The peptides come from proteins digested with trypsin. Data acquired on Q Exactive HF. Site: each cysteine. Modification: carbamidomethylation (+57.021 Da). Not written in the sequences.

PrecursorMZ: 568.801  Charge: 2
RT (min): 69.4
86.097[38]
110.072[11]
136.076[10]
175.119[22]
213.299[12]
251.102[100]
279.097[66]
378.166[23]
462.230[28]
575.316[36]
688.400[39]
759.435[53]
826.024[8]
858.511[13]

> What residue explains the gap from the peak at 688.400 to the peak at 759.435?
Between the peaks lies a gap of 71.035, matching alanine (A), for which the residue mass is 71.037.

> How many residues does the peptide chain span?
10 residues.

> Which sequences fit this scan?
1) DYVALLASER | 99%

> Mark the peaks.
251.102 a2, 279.097 b2, 759.435 y7, 688.400 y6, 86.097 imm. L/I, 575.316 y5, 462.230 y4, 378.166 b3, 175.119 y1, 858.511 y8, 136.076 imm. Y

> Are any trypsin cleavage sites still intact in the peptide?
No, none.

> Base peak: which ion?
The peak at m/z 251.102 is the ion a2, which here means the first 2 residues (DY), charge 1+, minus CO.

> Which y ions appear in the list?
y1, y4, y5, y6, y7 and y8.

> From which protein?
ROK family protein (PWF71_16805, A0AAJ5VAZ8, Microbacterium maritypicum), residues 214 to 223 (other genes whose proteins hold it: 2).